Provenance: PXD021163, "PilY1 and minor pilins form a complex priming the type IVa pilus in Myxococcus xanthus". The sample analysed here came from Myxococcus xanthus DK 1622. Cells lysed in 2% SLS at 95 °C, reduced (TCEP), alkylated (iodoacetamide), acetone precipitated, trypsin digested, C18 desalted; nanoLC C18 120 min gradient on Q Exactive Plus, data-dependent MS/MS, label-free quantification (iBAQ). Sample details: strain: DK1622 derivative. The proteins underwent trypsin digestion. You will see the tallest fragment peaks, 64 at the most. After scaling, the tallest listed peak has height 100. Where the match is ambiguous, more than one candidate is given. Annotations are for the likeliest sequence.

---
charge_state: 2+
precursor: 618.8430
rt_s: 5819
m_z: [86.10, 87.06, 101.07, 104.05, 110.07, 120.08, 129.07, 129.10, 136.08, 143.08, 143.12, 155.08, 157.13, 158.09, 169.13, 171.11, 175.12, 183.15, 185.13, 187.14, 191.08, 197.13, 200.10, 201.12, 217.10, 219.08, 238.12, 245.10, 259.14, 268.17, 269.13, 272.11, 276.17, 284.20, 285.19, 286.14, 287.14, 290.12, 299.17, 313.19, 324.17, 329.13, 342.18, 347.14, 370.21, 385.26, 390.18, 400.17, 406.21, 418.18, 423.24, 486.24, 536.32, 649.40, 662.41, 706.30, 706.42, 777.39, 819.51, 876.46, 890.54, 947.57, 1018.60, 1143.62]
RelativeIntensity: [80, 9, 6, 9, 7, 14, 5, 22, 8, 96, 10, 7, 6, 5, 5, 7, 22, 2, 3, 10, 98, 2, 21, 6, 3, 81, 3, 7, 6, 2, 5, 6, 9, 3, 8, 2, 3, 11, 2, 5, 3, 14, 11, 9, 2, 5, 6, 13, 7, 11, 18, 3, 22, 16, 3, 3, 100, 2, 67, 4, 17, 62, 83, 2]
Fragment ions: y1 +R 175.12, y2 +T 276.17, y3 +F 423.24, y4 +L 536.32, y5 +L 649.40, y6 +G 706.42, y7 +L 819.51, y8 +A 890.54, y9 +G 947.57, y10 +A 1018.60, b2 +SM 219.08, b3 +A 290.12, b4 +G 347.14, b5 +A 418.18, y1-NH3 158.09, y2-NH3 259.14, y3-NH3 406.21, b3-H2O 272.11, b4-H2O 329.13, b5-H2O 400.17, a2 191.08, a5 390.18, int. AG-CO 101.07, int. AG 129.07, int. LG-CO 143.12, int. AL-CO 157.13, int. LG 171.11, int. AL 185.13, int. AGA 200.10, int. LGL 284.20, int. GALG 299.17, int. AGAL 313.19, Imm-L/I 86.10, Imm-M 104.05, Imm-F 120.08
Sequence: SMAGALGLLFTR
Reliability: almost certain, 99%
Elemental formula: C55H93N15O15S
Theoretical neutral mass: 1235.6696 Da
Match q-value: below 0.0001
Source protein: ATPase, AAA family (MXAN_4678, Q1D3C9)
Neutral mass: 1235.671 Da
Stretches of unproven order: S1-M2